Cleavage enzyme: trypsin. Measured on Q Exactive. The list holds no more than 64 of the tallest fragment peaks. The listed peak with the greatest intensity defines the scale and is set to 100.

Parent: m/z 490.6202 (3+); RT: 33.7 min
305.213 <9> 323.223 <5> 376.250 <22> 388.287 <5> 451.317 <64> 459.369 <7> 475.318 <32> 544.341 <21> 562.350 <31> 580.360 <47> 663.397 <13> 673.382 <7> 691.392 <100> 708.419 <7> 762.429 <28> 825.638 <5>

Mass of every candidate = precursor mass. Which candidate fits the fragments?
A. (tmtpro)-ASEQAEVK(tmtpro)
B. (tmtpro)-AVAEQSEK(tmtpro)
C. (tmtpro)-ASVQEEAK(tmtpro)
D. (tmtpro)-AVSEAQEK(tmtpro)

Candidate D, (tmtpro)-AVSEAQEK(tmtpro). Matches (b and y ions) = 2 for A, 4 for B, 3 for C and 8 for D.

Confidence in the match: firm
Peak assignments:
305.213 cleaved tag
376.250 b1
451.317 y1
475.318 b2
544.341 b3-H2O
562.350 b3
580.360 y2
663.397 a4
673.382 b4-H2O
691.392 b4
708.419 y3
762.429 b5